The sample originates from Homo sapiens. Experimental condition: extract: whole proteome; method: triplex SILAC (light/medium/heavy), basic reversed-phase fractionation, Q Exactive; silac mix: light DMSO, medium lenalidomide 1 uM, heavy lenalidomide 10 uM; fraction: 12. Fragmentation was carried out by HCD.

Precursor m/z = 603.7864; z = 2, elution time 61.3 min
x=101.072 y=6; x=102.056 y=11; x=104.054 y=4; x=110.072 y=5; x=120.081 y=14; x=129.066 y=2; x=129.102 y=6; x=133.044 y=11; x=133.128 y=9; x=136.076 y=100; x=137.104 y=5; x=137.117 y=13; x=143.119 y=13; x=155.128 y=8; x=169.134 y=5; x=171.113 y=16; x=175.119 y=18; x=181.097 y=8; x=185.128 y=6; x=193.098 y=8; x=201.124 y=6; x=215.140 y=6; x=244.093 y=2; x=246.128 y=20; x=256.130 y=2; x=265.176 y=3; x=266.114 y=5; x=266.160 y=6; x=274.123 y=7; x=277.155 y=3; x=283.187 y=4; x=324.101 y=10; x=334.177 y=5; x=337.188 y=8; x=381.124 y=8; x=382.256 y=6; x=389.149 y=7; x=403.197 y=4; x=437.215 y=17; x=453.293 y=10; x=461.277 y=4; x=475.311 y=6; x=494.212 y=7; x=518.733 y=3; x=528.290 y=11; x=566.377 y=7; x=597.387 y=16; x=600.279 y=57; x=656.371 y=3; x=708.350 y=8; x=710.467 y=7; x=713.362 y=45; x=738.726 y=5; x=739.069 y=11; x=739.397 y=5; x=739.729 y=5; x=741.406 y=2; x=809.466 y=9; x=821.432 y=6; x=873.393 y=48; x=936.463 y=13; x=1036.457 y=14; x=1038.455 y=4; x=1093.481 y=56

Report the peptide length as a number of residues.
9 residues in total.

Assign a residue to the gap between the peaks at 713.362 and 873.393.
Subtraction gives 160.031, which matches the residue mass of cysteine (C) with carbamidomethylation (160.031).

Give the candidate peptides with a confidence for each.
IGYC[+57.0215]IYFDR, probability 0.99

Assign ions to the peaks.
- y1, 175.119
- y3, 437.215
- y4, 600.279
- y5, 713.362
- y6, 873.393
- y7, 1036.457
- y7(2+), 518.733
- y8, 1093.481
- b2, 171.113
- b3, 334.177
- b4, 494.212
- a2, 143.119
- internal C[+57.0215]I-CO, 246.128
- internal C[+57.0215]I, 274.123
- internal IY, 277.155
- internal YC[+57.0215], 324.101
- internal GYC[+57.0215], 381.124
- imm. F, 120.081
- imm. C(cam), 133.044
- imm. Y, 136.076

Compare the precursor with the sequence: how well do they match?
Error in ppm: +3.6 (calculated m/z 603.7842).

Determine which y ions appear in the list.
y1, y3, y4, y5, y6, y7 and y8.